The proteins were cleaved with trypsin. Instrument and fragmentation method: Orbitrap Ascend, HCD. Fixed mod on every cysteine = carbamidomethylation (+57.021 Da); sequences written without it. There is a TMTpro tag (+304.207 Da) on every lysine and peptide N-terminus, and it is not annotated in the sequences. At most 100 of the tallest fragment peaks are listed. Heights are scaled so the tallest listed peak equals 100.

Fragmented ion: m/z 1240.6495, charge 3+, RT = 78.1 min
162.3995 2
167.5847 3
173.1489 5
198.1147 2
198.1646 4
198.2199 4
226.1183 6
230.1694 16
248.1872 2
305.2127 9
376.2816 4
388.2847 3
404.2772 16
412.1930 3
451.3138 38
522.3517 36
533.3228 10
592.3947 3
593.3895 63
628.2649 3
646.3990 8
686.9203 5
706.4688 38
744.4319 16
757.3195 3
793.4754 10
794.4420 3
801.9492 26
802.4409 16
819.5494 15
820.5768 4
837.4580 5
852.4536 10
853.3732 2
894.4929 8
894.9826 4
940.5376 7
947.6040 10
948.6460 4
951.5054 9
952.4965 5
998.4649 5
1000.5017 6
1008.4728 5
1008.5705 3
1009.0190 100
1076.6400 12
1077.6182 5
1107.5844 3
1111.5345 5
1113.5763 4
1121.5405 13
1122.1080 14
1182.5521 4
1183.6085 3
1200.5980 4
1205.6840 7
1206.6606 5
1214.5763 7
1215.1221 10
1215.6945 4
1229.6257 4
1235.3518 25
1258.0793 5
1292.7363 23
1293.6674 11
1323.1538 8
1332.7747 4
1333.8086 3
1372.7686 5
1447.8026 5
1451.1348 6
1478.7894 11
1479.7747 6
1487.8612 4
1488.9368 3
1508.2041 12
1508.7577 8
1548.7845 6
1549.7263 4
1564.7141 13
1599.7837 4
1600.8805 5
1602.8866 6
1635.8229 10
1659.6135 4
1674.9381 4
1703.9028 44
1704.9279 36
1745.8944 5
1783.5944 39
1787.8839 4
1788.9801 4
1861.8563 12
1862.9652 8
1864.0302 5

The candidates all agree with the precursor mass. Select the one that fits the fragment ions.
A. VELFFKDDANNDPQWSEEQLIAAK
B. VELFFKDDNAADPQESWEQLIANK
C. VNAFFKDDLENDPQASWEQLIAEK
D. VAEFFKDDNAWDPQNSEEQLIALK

(A)

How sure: confident
Explained peaks: 451.31 is y(1)+ +K | 522.35 is y(2)+ +A | 593.39 is y(3)+ +A | 706.47 is y(4)+ +I | 819.55 is y(5)+ +L | 947.60 is y(6)+ +Q | 1076.64 is y(7)+ +E | 1205.68 is y(8)+ +E | 1292.74 is y(9)+ +S | 1478.79 is y(10)+ +W | 1703.90 is y(12)+ +PQ | 852.45 is y(12)++ | 404.28 is b(1)+ +V | 533.32 is b(2)+ +E | 646.40 is b(3)+ +L | 793.48 is b(4)+ +F | 940.54 is b(5)+ +F | 686.92 is b(6)++ +K | 1487.86 is b(7)+ +D | 744.43 is b(7)++ | 1602.89 is b(8)+ +D | 801.95 is b(8)++ | 837.46 is b(9)++ +A | 894.49 is b(10)++ +N | 951.51 is b(11)++ +N | 1009.02 is b(12)++ +D | 1599.78 is b(22)++ | 1000.50 is b(12)-NH3++ | 376.28 is a(1)+ | 412.19 is PQW internal | 628.26 is PQWSE internal | 305.21 is cleaved tag